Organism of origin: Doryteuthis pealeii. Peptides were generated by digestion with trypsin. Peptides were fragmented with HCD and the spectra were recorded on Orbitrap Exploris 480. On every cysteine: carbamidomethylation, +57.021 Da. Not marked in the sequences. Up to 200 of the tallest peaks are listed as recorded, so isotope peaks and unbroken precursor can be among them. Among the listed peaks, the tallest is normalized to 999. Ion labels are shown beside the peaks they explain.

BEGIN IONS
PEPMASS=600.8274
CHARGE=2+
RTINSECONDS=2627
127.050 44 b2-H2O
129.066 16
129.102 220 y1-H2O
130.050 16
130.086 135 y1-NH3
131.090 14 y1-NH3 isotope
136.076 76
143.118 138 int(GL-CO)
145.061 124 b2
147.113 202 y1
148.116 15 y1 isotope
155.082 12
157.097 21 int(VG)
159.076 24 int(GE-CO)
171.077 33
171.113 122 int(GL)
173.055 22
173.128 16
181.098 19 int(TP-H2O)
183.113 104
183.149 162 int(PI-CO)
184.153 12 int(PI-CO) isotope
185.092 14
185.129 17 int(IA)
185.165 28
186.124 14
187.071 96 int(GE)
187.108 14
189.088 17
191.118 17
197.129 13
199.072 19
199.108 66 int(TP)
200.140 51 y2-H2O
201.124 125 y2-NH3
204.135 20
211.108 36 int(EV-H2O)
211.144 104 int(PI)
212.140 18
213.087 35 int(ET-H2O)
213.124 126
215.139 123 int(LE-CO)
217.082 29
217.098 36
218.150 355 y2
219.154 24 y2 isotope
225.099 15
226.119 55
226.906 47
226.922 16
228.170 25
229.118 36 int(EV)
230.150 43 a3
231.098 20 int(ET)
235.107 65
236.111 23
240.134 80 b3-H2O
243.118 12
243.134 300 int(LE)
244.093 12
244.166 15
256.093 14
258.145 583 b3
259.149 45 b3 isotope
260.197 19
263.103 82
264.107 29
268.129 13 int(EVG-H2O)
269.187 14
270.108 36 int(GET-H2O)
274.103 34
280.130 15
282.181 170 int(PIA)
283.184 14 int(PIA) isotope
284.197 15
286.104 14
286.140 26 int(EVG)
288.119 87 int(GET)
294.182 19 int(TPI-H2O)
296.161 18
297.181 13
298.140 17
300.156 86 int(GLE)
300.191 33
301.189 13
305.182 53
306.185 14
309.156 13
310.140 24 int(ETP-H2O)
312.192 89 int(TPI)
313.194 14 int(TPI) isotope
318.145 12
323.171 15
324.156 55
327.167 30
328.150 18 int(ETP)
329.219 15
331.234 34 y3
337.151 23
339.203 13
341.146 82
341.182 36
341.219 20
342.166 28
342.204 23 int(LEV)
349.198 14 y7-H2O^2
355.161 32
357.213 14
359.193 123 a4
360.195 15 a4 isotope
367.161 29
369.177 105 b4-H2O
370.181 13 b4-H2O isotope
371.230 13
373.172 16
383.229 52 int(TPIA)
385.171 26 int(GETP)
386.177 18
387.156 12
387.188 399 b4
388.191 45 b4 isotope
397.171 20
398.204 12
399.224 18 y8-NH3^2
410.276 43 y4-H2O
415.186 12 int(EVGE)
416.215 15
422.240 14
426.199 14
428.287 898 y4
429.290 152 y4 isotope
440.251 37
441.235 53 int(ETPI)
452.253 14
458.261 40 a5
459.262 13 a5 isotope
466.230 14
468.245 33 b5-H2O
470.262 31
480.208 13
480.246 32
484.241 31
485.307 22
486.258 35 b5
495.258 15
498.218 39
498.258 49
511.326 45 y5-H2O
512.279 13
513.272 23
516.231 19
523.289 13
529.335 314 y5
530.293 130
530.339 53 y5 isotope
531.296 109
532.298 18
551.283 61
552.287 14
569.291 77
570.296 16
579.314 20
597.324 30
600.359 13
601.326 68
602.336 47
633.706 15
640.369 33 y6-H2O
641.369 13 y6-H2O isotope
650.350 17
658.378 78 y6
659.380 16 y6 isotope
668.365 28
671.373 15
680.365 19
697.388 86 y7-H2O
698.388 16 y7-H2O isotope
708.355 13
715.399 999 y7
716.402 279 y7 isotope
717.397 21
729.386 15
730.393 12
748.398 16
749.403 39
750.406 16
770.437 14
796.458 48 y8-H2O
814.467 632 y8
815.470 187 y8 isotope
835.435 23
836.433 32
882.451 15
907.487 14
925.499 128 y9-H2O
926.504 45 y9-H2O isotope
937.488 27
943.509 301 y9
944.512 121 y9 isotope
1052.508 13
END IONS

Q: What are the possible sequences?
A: SGLEVGETPIAK
P(correct): 99%

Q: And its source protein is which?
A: Sodium/potassium-transporting ATPase subunit alpha (A4LAB2), residues 280 to 291.

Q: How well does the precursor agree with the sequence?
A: Expected m/z 600.8272; deviation +0.4 ppm.